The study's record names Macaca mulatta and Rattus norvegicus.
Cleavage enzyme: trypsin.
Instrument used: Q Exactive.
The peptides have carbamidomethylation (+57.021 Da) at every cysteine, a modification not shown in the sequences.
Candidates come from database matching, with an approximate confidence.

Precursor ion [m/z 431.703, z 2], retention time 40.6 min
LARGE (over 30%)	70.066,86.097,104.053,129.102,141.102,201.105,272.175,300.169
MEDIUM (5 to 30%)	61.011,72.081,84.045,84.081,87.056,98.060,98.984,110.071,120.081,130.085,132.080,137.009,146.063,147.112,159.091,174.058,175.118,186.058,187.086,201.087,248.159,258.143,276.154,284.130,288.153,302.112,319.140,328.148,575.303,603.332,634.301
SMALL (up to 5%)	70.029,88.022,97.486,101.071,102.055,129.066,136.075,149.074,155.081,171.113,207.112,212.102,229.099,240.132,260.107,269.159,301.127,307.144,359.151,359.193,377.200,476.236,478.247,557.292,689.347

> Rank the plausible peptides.
* [Acetyl]-MNPTETK | 99%

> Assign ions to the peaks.
y1	147.112
y2	248.159
y3	377.200
y4	478.247
y5	575.303
y5^2	288.153
y6	689.347
b1	174.058
y1-18	129.102
y1-17	130.085
y3-18	359.193
y5-18	557.292
a1	146.063
a2	260.107
int. PTE	328.148
Imm-P	70.066
Imm-E-18	84.045
Imm-K-17	84.081
Imm-N	87.056
Imm-E	102.055
Imm-M	104.053